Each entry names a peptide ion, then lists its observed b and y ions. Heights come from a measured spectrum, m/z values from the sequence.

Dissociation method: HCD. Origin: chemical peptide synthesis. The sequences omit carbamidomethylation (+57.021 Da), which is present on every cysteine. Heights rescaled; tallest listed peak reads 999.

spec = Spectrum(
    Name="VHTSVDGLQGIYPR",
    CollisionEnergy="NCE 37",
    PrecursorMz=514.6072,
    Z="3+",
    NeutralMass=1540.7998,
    peakList=[(175.119, 370, "y1"), (237.135, 367, "b2"), (272.172, 391, "y2"), (338.182, 105, "b3"), (425.214, 81, "b4"), (435.235, 363, "y3"), (548.319, 92, "y4"), (605.341, 999, "y5"), (696.331, 396, "b7"), (733.399, 344, "y6"), (809.415, 81, "b8")]
)

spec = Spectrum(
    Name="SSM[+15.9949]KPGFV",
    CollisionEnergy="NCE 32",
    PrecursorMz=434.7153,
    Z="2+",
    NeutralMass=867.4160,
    peakList=[(118.086, 595, "y1"), (175.071, 475, "b2"), (265.155, 242, "y2"), (322.107, 67, "b3"), (322.176, 45, "y3"), (347.683, 34, "y6^2"), (376.176, 18, "b7^2"), (391.199, 197, "y7^2"), (419.229, 999, "y4"), (450.202, 14, "b4"), (547.324, 686, "y5"), (604.276, 76, "b6"), (694.359, 467, "y6"), (751.344, 117, "b7"), (781.391, 129, "y7")]
)

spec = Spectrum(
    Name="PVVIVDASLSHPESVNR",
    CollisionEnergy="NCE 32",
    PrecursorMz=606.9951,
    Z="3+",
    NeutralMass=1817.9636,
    peakList=[(175.119, 60, "y1"), (197.128, 879, "b2"), (289.162, 29, "y2"), (296.197, 522, "b3"), (351.182, 54, "y6^2"), (388.230, 13, "y3"), (409.281, 111, "b4"), (419.712, 94, "y7^2"), (463.228, 50, "y8^2"), (475.262, 135, "y4"), (508.349, 26, "b5"), (519.770, 51, "y9^2"), (563.286, 113, "y10^2"), (598.805, 221, "y11^2"), (604.305, 60, "y5"), (623.376, 10, "b6"), (656.318, 325, "y12^2"), (701.358, 999, "y6"), (705.852, 468, "y13^2"), (762.394, 349, "y14^2"), (811.928, 420, "y15^2"), (838.417, 240, "y7"), (861.463, 83, "y16^2"), (925.449, 326, "y8"), (1038.533, 88, "y9"), (1125.565, 114, "y10"), (1196.602, 45, "y11"), (1311.629, 83, "y12"), (1410.697, 47, "y13")]
)

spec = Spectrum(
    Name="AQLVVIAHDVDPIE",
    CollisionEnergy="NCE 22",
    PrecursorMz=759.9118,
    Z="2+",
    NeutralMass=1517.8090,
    peakList=[(148.060, 102, "y1"), (200.103, 279, "b2"), (261.145, 71, "y2"), (313.187, 294, "b3"), (358.197, 999, "y3"), (412.255, 214, "b4"), (473.224, 261, "y4"), (511.324, 98, "b5"), (581.317, 192, "b11^2"), (624.408, 52, "b6"), (629.843, 917, "b12^2"), (660.364, 29, "y12^2"), (686.385, 183, "b13^2"), (687.320, 12, "y6"), (695.445, 25, "b7"), (724.393, 7, "y13^2"), (824.378, 45, "y7"), (832.504, 20, "b8"), (895.416, 101, "y8"), (947.531, 28, "b9"), (1008.500, 134, "y9"), (1046.599, 265, "b10"), (1107.568, 203, "y10"), (1161.626, 866, "b11"), (1206.636, 111, "y11"), (1258.679, 53, "b12"), (1319.721, 88, "y12"), (1371.763, 50, "b13")]
)

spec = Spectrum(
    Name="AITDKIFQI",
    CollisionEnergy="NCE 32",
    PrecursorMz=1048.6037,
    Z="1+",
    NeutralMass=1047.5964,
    peakList=[(185.128, 286, "b2"), (286.176, 197, "b3"), (401.203, 294, "b4"), (529.298, 476, "b5"), (642.382, 999, "b6"), (789.451, 336, "b7")]
)

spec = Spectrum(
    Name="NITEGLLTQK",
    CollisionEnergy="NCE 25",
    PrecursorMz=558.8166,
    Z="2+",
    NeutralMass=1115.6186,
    peakList=[(147.113, 15, "y1"), (228.134, 326, "b2"), (275.171, 21, "y2"), (329.182, 50, "b3"), (376.219, 76, "y3"), (394.729, 2, "y7^2"), (445.253, 38, "y8^2"), (458.225, 10, "b4"), (489.303, 47, "y4"), (501.795, 23, "y9^2"), (515.246, 7, "b5"), (602.387, 18, "y5"), (628.330, 16, "b6"), (659.409, 165, "y6"), (741.414, 9, "b7"), (788.451, 158, "y7"), (842.462, 3, "b8"), (889.499, 999, "y8"), (970.520, 1, "b9"), (1002.583, 5, "y9")]
)

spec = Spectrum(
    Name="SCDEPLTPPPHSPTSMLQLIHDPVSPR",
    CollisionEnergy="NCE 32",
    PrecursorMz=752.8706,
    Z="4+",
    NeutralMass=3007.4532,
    peakList=[(175.119, 69, "y1"), (248.070, 465, "b2"), (272.172, 43, "y2"), (359.204, 51, "y3"), (363.097, 448, "b3"), (404.209, 201, "y7^2"), (460.751, 46, "y8^2"), (492.139, 201, "b4"), (517.293, 58, "y9^2"), (555.325, 999, "y5"), (564.303, 18, "y15^3"), (581.322, 21, "y10^2"), (589.192, 19, "b5"), (637.864, 16, "y11^2"), (639.000, 44, "y17^3"), (670.352, 228, "y6"), (671.351, 167, "y18^3"), (702.276, 29, "b6"), (703.702, 248, "y19^3"), (736.053, 531, "y20^3"), (746.901, 31, "y13^2"), (769.735, 54, "y21^3"), (797.424, 24, "y14^2"), (803.324, 37, "b7"), (807.411, 394, "y7"), (839.781, 57, "y23^3"), (845.951, 127, "y15^2"), (889.467, 101, "y16^2"), (920.495, 198, "y8"), (957.996, 51, "y17^2"), (1006.523, 123, "y18^2"), (1033.579, 97, "y9"), (1055.049, 152, "y19^2"), (1103.576, 147, "y20^2"), (1161.637, 52, "y10"), (1274.722, 25, "y11"), (1690.895, 17, "y15")]
)

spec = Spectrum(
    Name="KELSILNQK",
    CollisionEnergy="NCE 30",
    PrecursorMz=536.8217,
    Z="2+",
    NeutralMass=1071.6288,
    peakList=[(147.113, 320, "y1"), (258.145, 334, "b2"), (275.171, 119, "y2"), (371.229, 181, "b3"), (389.214, 334, "y3"), (399.740, 19, "b7^2"), (458.261, 78, "b4"), (502.298, 659, "y4"), (571.345, 327, "b5"), (615.382, 202, "y5"), (684.429, 171, "b6"), (702.414, 537, "y6"), (798.472, 174, "b7"), (815.499, 999, "y7"), (926.531, 279, "b8"), (944.541, 681, "y8")]
)

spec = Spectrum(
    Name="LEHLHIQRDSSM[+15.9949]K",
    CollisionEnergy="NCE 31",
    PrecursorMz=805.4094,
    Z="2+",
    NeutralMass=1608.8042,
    peakList=[(147.113, 110, "y1"), (294.148, 124, "y2"), (380.193, 999, "b3"), (381.180, 112, "y3"), (468.212, 129, "y4"), (493.277, 360, "b4"), (630.336, 249, "b5"), (658.839, 248, "b11^2"), (684.346, 648, "y11^2"), (732.357, 331, "b12^2"), (739.340, 136, "y6"), (743.420, 246, "b6"), (748.867, 292, "y12^2"), (867.399, 311, "y7"), (980.483, 285, "y8"), (1117.542, 862, "y9"), (1142.607, 283, "b9"), (1230.626, 243, "y10")]
)